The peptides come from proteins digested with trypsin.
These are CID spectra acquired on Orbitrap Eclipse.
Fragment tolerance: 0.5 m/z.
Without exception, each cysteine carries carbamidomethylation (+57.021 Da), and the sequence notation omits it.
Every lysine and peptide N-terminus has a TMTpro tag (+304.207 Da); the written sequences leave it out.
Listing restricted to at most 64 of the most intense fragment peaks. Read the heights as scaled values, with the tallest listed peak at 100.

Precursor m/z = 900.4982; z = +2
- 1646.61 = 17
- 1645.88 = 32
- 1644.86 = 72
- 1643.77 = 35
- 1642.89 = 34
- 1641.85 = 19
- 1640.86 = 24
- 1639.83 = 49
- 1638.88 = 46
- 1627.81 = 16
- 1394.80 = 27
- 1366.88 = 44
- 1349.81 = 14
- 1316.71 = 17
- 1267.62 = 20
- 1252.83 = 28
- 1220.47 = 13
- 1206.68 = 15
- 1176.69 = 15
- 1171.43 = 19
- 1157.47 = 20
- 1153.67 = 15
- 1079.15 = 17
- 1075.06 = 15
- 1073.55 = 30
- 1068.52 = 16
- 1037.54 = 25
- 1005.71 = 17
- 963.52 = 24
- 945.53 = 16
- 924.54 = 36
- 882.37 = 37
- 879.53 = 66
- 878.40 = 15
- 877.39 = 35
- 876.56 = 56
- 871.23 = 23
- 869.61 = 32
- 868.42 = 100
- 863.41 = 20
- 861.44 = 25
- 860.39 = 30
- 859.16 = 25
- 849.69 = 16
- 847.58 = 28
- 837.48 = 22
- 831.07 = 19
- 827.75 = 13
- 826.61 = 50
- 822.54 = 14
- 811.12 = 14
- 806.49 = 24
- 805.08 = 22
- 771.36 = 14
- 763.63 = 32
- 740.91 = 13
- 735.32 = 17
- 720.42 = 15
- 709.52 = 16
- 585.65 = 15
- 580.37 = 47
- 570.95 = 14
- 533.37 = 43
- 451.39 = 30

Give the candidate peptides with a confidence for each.
EVTELSQEEK
Probability correct: 0.99
Close rivals: none found

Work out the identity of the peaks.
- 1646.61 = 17 [unassigned]
- 1645.88 = 32 [unassigned]
- 1644.86 = 72 [unassigned]
- 1643.77 = 35 [unassigned]
- 1642.89 = 34 [unassigned]
- 1641.85 = 19 [unassigned]
- 1640.86 = 24 [unassigned]
- 1639.83 = 49 [unassigned]
- 1638.88 = 46 [unassigned]
- 1627.81 = 16 [unassigned]
- 1394.80 = 27 [unassigned]
- 1366.88 = 44 [y9]
- 1349.81 = 14 [b9 or y9-NH3]
- 1316.71 = 17 [unassigned]
- 1267.62 = 20 [y8]
- 1252.83 = 28 [unassigned]
- 1220.47 = 13 [unassigned]
- 1206.68 = 15 [unassigned]
- 1176.69 = 15 [unassigned]
- 1171.43 = 19 [unassigned]
- 1157.47 = 20 [unassigned]
- 1153.67 = 15 [unassigned]
- 1079.15 = 17 [unassigned]
- 1075.06 = 15 [unassigned]
- 1073.55 = 30 [unassigned]
- 1068.52 = 16 [unassigned]
- 1037.54 = 25 [y6]
- 1005.71 = 17 [unassigned]
- 963.52 = 24 [b6]
- 945.53 = 16 [b6-H2O]
- 924.54 = 36 [y5]
- 882.37 = 37 [unassigned]
- 879.53 = 66 [unassigned]
- 878.40 = 15 [unassigned]
- 877.39 = 35 [b5 isotope]
- 876.56 = 56 [b5]
- 871.23 = 23 [unassigned]
- 869.61 = 32 [unassigned]
- 868.42 = 100 [unassigned]
- 863.41 = 20 [unassigned]
- 861.44 = 25 [unassigned]
- 860.39 = 30 [unassigned]
- 859.16 = 25 [unassigned]
- 849.69 = 16 [unassigned]
- 847.58 = 28 [unassigned]
- 837.48 = 22 [y4]
- 831.07 = 19 [unassigned]
- 827.75 = 13 [unassigned]
- 826.61 = 50 [unassigned]
- 822.54 = 14 [unassigned]
- 811.12 = 14 [unassigned]
- 806.49 = 24 [unassigned]
- 805.08 = 22 [unassigned]
- 771.36 = 14 [unassigned]
- 763.63 = 32 [b4]
- 740.91 = 13 [unassigned]
- 735.32 = 17 [unassigned]
- 720.42 = 15 [unassigned]
- 709.52 = 16 [y3]
- 585.65 = 15 [unassigned]
- 580.37 = 47 [y2]
- 570.95 = 14 [unassigned]
- 533.37 = 43 [b2]
- 451.39 = 30 [y1]

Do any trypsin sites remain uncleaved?
None.

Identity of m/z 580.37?
The peak at m/z 580.37 comes from y2, that is, the last 2 residues (EK), charge 1+.